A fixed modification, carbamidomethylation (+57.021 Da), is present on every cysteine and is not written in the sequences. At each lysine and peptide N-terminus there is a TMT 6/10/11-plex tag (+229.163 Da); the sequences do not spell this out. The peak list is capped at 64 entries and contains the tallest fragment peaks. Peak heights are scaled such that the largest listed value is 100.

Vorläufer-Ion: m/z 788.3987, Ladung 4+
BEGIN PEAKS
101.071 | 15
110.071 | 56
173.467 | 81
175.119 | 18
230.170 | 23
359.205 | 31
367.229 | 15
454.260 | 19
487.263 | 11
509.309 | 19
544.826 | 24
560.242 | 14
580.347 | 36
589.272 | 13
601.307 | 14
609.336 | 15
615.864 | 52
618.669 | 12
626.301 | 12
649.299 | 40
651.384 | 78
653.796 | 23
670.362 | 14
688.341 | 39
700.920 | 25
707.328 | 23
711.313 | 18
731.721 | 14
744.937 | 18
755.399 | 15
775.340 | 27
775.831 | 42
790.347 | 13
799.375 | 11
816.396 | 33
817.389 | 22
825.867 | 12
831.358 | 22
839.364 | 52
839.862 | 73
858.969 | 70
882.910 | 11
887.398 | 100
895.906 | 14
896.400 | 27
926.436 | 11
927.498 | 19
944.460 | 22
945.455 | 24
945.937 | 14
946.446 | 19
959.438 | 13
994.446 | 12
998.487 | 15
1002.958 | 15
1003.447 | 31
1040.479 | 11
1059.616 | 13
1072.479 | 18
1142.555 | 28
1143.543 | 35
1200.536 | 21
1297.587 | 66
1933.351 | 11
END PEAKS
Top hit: KSSQQAAAAVSNDHPGANAPGESNNNR
ID confidence: very strong
Could also be: none
Mods: only the fixed ones; Error: +1.7 ppm; Matched intensity: 44%; Bond coverage: 15 of 26; From protein: EDC4-like protein pdc1 beta-propeller domain-containing protein (CTHT_0007720, G0RYS4); Precursor neutral mass: 3149.566 Da
Assignments: y1 (175.119), y7 (790.347), y8 (887.398), y10 (1072.479), y12 (1200.536), y13 (1297.587), y13++ (649.299), y15++ (775.340), b5++ (509.309), b6++ (544.826), b7++ (580.347), b8++ (615.864), b9++ (651.384), b10++ (700.920), b13++ (858.969), b14++ (927.498), b14+++ (618.669), b18+++ (731.721), b19+++ (755.399), imm. Q (101.071), imm. H (110.071), tag ion (230.170)

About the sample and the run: The sample derives from Thermochaetoides thermophila. Recorded for this sample: strain: CGMCC 3.17990; material: mycelium; medium: CCM medium; time: 3 days growth; temperature: 30, 50 and 55 °C mixed in one TMT set; fraction: 2. The enzyme used for digestion was trypsin. MS2 spectra: HCD, acquired on Q Exactive Plus.